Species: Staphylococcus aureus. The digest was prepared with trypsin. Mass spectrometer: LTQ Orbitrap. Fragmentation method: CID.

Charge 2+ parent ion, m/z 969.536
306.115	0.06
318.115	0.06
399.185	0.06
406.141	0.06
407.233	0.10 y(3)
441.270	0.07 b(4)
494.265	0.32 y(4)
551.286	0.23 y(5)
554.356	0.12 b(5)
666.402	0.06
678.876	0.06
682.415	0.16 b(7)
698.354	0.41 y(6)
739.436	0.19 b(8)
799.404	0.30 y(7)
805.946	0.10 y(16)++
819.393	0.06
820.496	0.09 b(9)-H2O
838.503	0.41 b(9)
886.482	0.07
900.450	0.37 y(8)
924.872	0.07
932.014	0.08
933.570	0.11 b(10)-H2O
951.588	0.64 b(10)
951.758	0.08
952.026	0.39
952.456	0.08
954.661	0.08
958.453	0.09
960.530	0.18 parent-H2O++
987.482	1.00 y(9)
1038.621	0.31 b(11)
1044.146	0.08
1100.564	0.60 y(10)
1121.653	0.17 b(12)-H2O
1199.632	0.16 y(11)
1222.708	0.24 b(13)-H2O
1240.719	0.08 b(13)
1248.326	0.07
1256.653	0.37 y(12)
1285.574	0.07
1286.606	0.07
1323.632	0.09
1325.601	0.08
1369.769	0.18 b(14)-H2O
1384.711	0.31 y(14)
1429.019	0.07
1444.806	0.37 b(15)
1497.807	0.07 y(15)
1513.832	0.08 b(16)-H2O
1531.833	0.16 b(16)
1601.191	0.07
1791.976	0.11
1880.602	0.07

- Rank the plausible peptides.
  DIVLIGAGVLSTTFGSM(+15.99)LK (confidence 0.99)

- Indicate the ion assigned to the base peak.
  m/z 987.482 corresponds to y(9), i.e. the last 9 residues (STTFGSMLK), charge 1+.